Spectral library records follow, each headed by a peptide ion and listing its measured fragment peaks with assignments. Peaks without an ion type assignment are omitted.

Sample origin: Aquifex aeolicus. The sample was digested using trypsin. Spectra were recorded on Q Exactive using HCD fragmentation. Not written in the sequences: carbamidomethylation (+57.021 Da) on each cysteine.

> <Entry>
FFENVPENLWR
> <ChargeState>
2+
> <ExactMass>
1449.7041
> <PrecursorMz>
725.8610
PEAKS
159.091 [5] (Imm-W)
175.119 [9] (y1)
197.128 [3] (int VP)
244.093 [6] (int EN)
249.123 [4] (int FE-CO)
267.149 [29] (a2)
277.118 [5] (int FE)
295.145 [16] (b2)
343.160 [4] (int ENV)
361.194 [3] (y2)
391.161 [5] (int FEN)
407.712 [3] (y6++)
538.230 [6] (b4)
588.325 [6] (y4)
637.306 [3] (b5)
717.367 [3] (y5)
797.391 [6] (y6-NH3)
814.420 [100] (y6)
913.487 [11] (y7)
1027.534 [17] (y8)
1139.562 [5] (y9-NH3)
1156.581 [13] (y9)
Confidence: 99%

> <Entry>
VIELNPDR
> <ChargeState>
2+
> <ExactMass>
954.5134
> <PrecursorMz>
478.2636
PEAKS
175.119 [17] (y1)
185.165 [67] (a2)
213.087 [5] (int PD)
213.160 [24] (b2)
215.139 [13] (int IE-CO)
243.134 [11] (int IE)
342.202 [8] (b3)
370.172 [7] (y3-NH3)
387.198 [19] (y3)
484.214 [5] (y4-NH3)
501.242 [18] (y4)
614.325 [31] (y5)
725.359 [11] (y6-H2O)
743.368 [100] (y6)
856.452 [14] (y7)
Confidence: 99%

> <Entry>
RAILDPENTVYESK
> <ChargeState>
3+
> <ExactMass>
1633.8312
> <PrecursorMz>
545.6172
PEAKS
234.145 [20] (y2)
454.313 [20] (b4)
505.762 [6] (b9++)
525.245 [8] (y9-NH3++)
526.248 [24] (y4)
569.341 [100] (b5)
625.319 [10] (y5)
666.395 [12] (b6)
726.364 [7] (y6)
795.438 [17] (b7)
823.377 [5] (y7-NH3)
840.411 [19] (y7)
Confidence: 99%